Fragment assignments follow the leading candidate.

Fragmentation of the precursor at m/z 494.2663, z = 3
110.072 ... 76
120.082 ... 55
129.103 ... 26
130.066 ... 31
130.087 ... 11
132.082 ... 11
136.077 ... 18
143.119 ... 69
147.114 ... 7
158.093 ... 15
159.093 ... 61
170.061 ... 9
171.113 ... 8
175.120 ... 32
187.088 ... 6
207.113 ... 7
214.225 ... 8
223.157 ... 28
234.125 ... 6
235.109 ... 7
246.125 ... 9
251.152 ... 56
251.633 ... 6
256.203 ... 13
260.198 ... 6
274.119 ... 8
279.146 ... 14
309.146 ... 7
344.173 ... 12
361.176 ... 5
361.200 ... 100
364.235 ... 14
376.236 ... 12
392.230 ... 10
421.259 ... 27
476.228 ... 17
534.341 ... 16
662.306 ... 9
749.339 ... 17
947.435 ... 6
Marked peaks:
175.120	y(1) +R
361.200	y(2) +W
476.228	y(3) +D
662.306	y(4) +W
749.339	y(5) +S
947.435	y(7) +PT
171.113	b(1) +[Carbamidomethyl]-I
421.259	b(3) +LH
534.341	b(4) +L
158.093	y(1)-NH3
344.173	y(2)-NH3
143.119	a(1)
256.203	a(2)
223.157	internal LH-CO
246.125	internal SW-CO
251.152	internal LH
274.119	internal SW
364.235	internal LHL
110.072	H immonium
159.093	W immonium
Top candidate: [Carbamidomethyl]-ILHLPTSWDWR
Probability: 65%
Next best: ILH[Carbamidomethyl]LPTSWDWR, probability 20%
From protein: Dipeptidyl peptidase 1 (CTSC, P53634) | Protein positions: 228-238 | Protein's organism: Homo sapiens | Neutral mass: 1479.777 Da

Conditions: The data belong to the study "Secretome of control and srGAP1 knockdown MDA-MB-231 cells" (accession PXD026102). Sample organism: Homo sapiens. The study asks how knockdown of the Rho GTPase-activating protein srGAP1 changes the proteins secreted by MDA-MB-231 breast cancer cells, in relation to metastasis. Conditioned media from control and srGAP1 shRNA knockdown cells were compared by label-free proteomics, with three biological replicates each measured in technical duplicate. Conditions of this sample: strain: MDA-MB-231; material: conditioned medium (secretome); health: breast cancer; time: 48 h conditioning. The digest was prepared with trypsin. The instrument was Q Exactive HF.